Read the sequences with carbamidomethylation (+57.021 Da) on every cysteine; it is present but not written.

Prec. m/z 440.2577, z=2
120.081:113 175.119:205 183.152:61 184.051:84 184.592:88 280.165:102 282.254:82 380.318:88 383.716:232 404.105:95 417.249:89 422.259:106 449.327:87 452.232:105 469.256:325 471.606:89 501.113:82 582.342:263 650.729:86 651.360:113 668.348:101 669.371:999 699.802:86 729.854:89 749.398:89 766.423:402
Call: LPSLFFR
Posterior probability: 0.99
Close rivals: none
Molecular formula: C44H66N10O9
Calculated monoisotopic mass: 878.5014 Da
Cleavages seen: 5 of 6
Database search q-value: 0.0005
Protein match: Alkylglycerol monooxygenase (Agmo, Q8BS35)
Protein positions: 84-90
Taxon: Mus musculus
Order not shown by the fragments: none
Annotated peaks:
| m/z | ion |
|---|---|
| 669.371 | y5 |
| 766.423 | y6 |
| 469.256 | y3 |
| 582.342 | y4 |
| 383.716 | y6²⁺ |
| 175.119 | y1 |
| 651.360 | y5-H2O |
| 120.081 | F immonium |
| 452.232 | y3-NH3 |
| 280.165 | b3-H2O |
| 749.398 | y6-NH3 |
| 183.152 | a2 |

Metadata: Organism: Mus musculus. Conditions of this sample: strain: CD-1 IGS. The protease used was trypsin. The mass spectrometer used for acquisition was Orbitrap Fusion.